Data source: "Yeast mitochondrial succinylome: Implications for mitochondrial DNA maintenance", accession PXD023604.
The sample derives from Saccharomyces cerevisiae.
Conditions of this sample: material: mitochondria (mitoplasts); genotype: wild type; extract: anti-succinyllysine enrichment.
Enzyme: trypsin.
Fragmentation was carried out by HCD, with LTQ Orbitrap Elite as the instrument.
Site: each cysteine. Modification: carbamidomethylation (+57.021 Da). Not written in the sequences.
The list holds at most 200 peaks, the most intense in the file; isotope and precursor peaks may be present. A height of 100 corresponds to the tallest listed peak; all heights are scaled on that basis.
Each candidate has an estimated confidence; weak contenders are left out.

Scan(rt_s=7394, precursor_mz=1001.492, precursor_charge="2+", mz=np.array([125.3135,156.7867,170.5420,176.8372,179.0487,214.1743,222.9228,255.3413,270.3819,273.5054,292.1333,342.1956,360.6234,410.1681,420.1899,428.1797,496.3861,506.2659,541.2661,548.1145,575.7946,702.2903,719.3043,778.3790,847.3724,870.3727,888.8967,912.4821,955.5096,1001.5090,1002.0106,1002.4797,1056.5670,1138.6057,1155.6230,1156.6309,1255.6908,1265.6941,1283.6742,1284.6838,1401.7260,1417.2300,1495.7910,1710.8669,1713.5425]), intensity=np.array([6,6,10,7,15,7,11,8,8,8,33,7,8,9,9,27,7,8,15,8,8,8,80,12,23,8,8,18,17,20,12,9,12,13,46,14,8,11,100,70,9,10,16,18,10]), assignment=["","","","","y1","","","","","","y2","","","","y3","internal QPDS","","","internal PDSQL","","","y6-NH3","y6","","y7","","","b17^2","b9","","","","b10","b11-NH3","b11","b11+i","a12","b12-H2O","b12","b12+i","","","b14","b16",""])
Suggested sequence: KFFISGGFATVQPDSQLC, probability 90%
Modifications: only the fixed ones
Elemental formula: C91H136N22O27S
Theoretical neutral mass: 2000.9666 Da
Share of listed intensity explained: 71%
Bonds covered: 8 of 17
Protein match: ATP synthase subunit delta, mitochondrial (ATP16, Q12165)
Organism: Saccharomyces cerevisiae
Measured neutral mass: 2000.969 Da
Residues the ladder does not order: K1-A9, P13-D14